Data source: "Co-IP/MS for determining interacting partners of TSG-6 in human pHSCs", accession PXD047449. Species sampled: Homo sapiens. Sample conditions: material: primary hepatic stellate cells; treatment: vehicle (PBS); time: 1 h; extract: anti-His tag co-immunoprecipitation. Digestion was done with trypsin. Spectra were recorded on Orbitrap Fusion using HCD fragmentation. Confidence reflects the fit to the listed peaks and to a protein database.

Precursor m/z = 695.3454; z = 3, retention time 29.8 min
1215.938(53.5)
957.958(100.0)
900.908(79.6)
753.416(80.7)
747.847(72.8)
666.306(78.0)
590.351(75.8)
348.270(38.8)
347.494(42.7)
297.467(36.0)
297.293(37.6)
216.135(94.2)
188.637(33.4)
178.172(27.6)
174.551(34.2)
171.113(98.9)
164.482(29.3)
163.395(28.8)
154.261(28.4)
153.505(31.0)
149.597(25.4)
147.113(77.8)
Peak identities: 147.113 -> y(1), 171.113 -> b(2), 216.135 -> internal SK, 590.351 -> y(5), 666.306 -> b(11)^2, 753.416 -> y(6), 900.908 -> y(14)^2
Plausible peptides: {"AVIHYRDDETMYVESKK": "very likely"}
Modified residues: none; Calculated monoisotopic mass: 2083.0044 Da; Explained intensity: 49%; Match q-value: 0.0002; Protein match: Actin-related protein 2/3 complex subunit 2 (ARPC2, O15144); Species: Homo sapiens; Precursor neutral mass: 2083.014 Da